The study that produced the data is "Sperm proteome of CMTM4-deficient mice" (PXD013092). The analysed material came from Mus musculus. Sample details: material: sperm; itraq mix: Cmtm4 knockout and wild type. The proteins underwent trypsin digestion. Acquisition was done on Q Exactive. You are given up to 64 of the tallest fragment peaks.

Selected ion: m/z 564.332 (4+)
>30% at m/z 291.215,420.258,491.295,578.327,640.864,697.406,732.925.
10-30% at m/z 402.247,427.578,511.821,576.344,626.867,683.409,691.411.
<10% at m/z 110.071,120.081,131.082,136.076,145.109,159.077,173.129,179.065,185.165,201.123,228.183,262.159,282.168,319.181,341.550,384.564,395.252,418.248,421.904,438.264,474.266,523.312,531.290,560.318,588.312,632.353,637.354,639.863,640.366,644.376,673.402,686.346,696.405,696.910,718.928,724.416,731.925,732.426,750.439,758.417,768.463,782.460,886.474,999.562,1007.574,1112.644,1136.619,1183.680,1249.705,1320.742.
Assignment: [+144.1021]-HLQNLK[+144.1021]EEIAVLSAEK[+144.1021]
Confidence in the match: high, 99%
Alternatives: none close
Modified residues: an iTRAQ 4-plex tag on the N-terminus, an iTRAQ 4-plex tag on K6 and an iTRAQ 4-plex tag on K16 | Chemical formula: C92[13C]9H172N25[15N]3O29 | Intensity explained: 82% | Backbone bonds with an ion: 15 of 15 | Source protein: Mitochondria-eating protein (Spata18, Q0P557) | Protein's organism: Mus musculus | Observed mass: 2253.299 Da | Residues whose order the peaks leave open: none
Fragment assignments: immonium H = 110.07; SA-CO internal = 131.08; tag ion = 145.11; SA internal = 159.08; LS-CO internal = 173.13; LS internal = 201.12; b3^2 = 262.16; b1 = 282.17; y1 = 291.22; b4^2 = 319.18; b6^3 = 341.55; b7^3 = 384.56; b2 = 395.25; y2-H2O = 402.25; y2 = 420.26; b8^3 = 427.58; y3-NH3 = 474.27; y3 = 491.30; b6^2 = 511.82; b3 = 523.31; K[+144.1021]EE internal = 531.29; y4-H2O = 560.32; b7^2 = 576.34; y4 = 578.33; b8-NH3^2 = 632.35; b4 = 637.35; b8^2 = 640.86; LK[+144.1021]EE internal = 644.38; y5-H2O = 673.40; y5 = 691.41; b9^2 = 697.41; b10-NH3^2 = 724.42; b5-H2O = 732.43; b10^2 = 732.93; b5 = 750.44; b11^2 = 782.46